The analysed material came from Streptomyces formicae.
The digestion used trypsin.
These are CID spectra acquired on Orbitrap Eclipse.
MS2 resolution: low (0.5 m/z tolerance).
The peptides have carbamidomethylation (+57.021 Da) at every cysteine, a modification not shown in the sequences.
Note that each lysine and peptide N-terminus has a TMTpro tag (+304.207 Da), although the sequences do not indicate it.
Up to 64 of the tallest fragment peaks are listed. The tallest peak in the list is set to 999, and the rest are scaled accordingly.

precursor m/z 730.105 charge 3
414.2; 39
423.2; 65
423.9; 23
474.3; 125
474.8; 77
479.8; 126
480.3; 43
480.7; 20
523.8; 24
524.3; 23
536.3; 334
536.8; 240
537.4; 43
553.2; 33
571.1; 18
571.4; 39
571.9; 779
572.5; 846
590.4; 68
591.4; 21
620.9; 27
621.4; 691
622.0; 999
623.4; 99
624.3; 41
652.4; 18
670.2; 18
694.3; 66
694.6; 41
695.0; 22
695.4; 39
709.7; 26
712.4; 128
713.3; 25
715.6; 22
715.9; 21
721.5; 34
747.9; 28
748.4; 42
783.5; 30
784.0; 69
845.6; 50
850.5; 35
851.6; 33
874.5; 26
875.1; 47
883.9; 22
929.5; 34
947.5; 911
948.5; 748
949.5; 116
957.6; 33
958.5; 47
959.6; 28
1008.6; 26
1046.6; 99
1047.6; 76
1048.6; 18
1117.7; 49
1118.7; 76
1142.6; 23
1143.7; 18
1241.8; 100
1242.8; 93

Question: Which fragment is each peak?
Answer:
* 423.2 = y3 +FTR
* 536.3 = y4 +L
* 623.4 = y5 +S
* 850.5 = y8 +GVA
* 947.5 = y9 +P
* 474.3 = y9(2+)
* 1046.6 = y10 +V
* 523.8 = y10(2+)
* 1117.7 = y11 +A
* 590.4 = b3 +TAL
* 845.6 = b6 +PTG
* 958.5 = b7 +L
* 479.8 = b7(2+)
* 536.8 = b8(2+) +L
* 1142.6 = b9 +A
* 571.9 = b9(2+)
* 1241.8 = b10 +V
* 621.4 = b10(2+)
* 783.5 = b14(2+)
* 929.5 = y9-H2O
* 591.4 = b3 13C
* 624.3 = y5 13C
* 959.6 = b7 13C
* 1047.6 = y10 13C
* 1143.7 = b9 13C
* 1242.8 = b10 13C

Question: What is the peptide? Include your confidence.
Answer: TALPTGLLAVPGVASLFTR [confident, 99%]

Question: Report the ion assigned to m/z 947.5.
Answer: You are looking at y9 at m/z 947.5, which corresponds to the last 9 residues (PGVASLFTR), charge 1+.

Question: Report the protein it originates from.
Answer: N-formylglutamate deformylase (KY5_5280, A0A291QFG4), residues 161 to 179.